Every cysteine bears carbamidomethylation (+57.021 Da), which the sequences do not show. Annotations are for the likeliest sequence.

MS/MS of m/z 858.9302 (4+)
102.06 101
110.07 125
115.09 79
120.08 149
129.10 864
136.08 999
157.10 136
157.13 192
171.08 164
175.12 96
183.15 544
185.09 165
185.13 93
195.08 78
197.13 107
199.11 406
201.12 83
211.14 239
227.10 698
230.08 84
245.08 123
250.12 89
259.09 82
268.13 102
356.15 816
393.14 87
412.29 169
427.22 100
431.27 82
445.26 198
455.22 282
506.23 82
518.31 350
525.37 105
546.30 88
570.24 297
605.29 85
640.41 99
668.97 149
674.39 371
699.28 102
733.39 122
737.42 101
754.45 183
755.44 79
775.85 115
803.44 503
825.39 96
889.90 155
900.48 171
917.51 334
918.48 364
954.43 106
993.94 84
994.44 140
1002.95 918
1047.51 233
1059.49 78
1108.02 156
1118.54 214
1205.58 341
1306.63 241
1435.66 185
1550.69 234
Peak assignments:
ion	m/z
y3 +QRK	431.27
y4 +S	518.31
y6 +GV	674.39
y7 +E	803.44
y8 +D	918.48
y9 +E	1047.51
y10 +A	1118.54
y11 +S	1205.58
y12 +T	1306.63
y13 +E	1435.66
y14 +D	1550.69
y14^2	775.85
y15^2 +V	825.39
y16^2 +E	889.90
y17^2 +E	954.43
y18^2 +P	1002.95
y18^3	668.97
y19^2 +L	1059.49
y20^2 +P	1108.02
b2 +AL	185.13
b4 +KV	412.29
b5 +L	525.37
b6 +D	640.41
b7 +N	754.45
b8 +Y	917.51
y1-H2O	129.10
y18-H2O^2	993.94
y18-NH3^2	994.44
b7-NH3	737.42
b8-NH3	900.48
a2	157.13
int GV	157.10
int PL-CO	183.15
int SP	185.09
int PE-CO	199.11
int PL	211.14
int PE	227.10
int DN	230.08
int DE	245.08
int EE	259.09
int PEE	356.15
int DNY	393.14
int PEEV	455.22
int LDNY	506.23
int PEEVD	570.24
int PEEVDE	699.28
imm. E	102.06
imm. Y	136.08
Putative peptide: ALKVLDNYLTSPLPEEVDETSAEDEGVSQRK [0.99]
Molecular formula: C147H238N38O56
Monoisotopic mass: 3431.6944 Da
Backbone bonds with an ion: 23 of 30
Protein match: Chloride intracellular channel protein 1 (CLIC1, O00299)
Position in protein: 136-166
Measured neutral mass: 3431.692 Da
Residues the ladder does not order: A1-L2, K3-V4, L9-S11, G26-V27, Q29-K31

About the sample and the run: The sample was sourced from Homo sapiens. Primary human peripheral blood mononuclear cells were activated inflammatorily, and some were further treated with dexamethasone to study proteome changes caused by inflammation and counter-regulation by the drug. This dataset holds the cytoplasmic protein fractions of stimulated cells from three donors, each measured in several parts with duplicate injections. Sample details: material: peripheral blood mononuclear cells; treatment: inflammatory stimulation; extract: cytoplasmic protein fraction; method: Q Exactive, shotgun LC-MS/MS. Protease used: trypsin. Fragmentation technique: HCD.